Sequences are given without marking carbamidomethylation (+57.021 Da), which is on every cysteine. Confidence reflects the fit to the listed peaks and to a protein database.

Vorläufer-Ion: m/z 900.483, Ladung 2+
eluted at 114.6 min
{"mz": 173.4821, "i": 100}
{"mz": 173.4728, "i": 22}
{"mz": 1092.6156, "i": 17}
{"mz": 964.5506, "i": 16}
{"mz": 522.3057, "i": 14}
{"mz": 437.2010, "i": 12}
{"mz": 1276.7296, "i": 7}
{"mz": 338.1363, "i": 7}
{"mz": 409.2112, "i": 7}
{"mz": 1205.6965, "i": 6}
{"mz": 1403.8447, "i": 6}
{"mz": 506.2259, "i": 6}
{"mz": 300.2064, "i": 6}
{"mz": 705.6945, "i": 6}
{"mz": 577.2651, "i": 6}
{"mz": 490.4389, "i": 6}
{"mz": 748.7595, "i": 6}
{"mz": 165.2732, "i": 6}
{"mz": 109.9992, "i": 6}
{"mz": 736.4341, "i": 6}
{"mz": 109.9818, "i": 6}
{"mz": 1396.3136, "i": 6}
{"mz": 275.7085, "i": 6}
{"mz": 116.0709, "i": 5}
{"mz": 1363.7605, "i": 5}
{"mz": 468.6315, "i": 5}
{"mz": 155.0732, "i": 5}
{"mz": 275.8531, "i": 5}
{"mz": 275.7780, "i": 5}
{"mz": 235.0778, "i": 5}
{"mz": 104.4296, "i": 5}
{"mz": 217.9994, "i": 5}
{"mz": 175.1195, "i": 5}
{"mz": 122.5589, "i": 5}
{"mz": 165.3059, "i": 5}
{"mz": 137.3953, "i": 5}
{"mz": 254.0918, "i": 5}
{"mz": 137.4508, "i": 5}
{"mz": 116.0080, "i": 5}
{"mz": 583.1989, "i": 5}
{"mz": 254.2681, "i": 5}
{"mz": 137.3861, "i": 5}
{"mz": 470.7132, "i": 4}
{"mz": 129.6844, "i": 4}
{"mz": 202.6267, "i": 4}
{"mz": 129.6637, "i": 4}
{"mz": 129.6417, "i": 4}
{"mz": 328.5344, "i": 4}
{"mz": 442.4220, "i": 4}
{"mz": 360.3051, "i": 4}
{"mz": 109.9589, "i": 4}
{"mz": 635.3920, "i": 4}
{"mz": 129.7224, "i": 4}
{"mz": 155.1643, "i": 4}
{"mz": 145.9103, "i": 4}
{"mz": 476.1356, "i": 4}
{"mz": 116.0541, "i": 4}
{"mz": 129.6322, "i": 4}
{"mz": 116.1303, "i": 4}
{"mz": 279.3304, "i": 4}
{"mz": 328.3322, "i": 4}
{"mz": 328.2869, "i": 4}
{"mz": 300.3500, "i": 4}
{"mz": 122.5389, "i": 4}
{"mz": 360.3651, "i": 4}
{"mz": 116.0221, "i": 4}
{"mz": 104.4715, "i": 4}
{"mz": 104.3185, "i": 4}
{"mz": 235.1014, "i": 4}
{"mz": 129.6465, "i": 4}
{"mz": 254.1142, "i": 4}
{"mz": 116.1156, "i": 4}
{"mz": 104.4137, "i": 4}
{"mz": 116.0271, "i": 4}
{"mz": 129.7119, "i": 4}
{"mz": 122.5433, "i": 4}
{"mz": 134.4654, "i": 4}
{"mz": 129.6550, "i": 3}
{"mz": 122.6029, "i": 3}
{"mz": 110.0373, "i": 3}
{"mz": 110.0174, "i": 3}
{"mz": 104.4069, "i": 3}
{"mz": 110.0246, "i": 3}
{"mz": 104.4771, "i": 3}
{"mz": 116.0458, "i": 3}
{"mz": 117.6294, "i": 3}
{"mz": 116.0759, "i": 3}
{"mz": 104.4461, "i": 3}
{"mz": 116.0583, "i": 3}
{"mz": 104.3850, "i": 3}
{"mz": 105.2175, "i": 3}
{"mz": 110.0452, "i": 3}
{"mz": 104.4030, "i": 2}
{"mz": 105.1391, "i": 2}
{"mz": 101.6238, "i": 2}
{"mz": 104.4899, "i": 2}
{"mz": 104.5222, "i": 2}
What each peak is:
| m/z | ion |
|---|---|
| 175.1195 | y1 |
| 338.1363 | b3 |
| 409.2112 | a4 |
| 437.2010 | b4 |
| 506.2259 | b5-H2O |
| 522.3057 | y4 |
| 577.2651 | b6-H2O |
| 635.3920 | y5 |
| 736.4341 | y6 |
| 964.5506 | y8 |
| 1092.6156 | y9 |
| 1205.6965 | y10 |
| 1276.7296 | y11 |
| 1363.7605 | y12 |
Proposed peptides:
* [-17.0265]-QPEVSALQDLTIYALR (prob. 0.99)
Modified residues: cyclisation to pyroglutamate on the N-terminus; Formula: C81H130N20O26; Calculated monoisotopic mass: 1798.9465 Da; Intensity explained: 21%; Cleavages seen: 10 of 15; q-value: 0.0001; Neutral mass: 1798.951 Da; Order taken from the database: Q1-E3, D9-L10, Y13-L15

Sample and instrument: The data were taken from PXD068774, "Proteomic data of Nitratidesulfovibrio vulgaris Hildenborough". Derived from Nitratidesulfovibrio vulgaris str. Hildenborough. The study examines how the sulfonamide antibiotic sulfamethoxazole (SMX) affects the physiology and proteome of the sulfate-reducing bacterium Nitratidesulfovibrio vulgaris Hildenborough, which transforms SMX anaerobically. Triplicate cultures grown on hydrogen plus acetate with sulfate, with or without 100 µM SMX, and SMX cultures grown with lactate and sulfate were harvested in stationary phase for label-free shotgun proteomics. Conditions of this sample: strain: Hildenborough DSM 644; material: whole cell pellet; treatment: no sulfamethoxazole; dose: 0 µM; medium: hydrogen, acetate, sulfate; time: day 31, late stationary phase; extract: tryptic digest of crude extract. The digesting enzyme was trypsin. Fragment spectra were generated by HCD and measured on Orbitrap Fusion.